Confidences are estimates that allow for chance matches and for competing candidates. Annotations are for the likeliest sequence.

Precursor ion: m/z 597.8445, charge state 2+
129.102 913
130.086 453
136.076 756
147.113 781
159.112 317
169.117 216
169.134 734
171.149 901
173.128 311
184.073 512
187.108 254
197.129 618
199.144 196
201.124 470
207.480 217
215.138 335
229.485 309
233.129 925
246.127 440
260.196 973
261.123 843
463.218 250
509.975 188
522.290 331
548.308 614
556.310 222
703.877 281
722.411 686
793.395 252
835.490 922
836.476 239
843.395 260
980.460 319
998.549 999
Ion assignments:
147.113 → y1
260.196 → y2
522.290 → y4
722.411 → y6
835.490 → y7
998.549 → y8
548.308 → y9^2
197.129 → b2
129.102 → y1-H2O
130.086 → y1-NH3
169.134 → a2
173.128 → internal LS-CO
201.124 → internal LS
233.129 → internal PY-CO
261.123 → internal PY
463.218 → internal SIFD
136.076 → Y immonium
Matches:
  VPYLSIFDIK, probability 0.99
Monoisotopic mass: 1193.6696 Da | Error: +4.0 ppm | Share of listed intensity explained: 68% | Bonds covered: 7 of 9 | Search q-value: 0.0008

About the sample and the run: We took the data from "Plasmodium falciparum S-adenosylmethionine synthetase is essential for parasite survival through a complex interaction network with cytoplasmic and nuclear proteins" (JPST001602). Sample conditions: organism: Plasmodium falciparum; strain: NF54; extract: streptavidin pull-down of biotinylated proteins; method: nanoLC-MS/MS Orbitrap Exploris 480 DDA positive mode. The protease here was trypsin. Fragmented using HCD.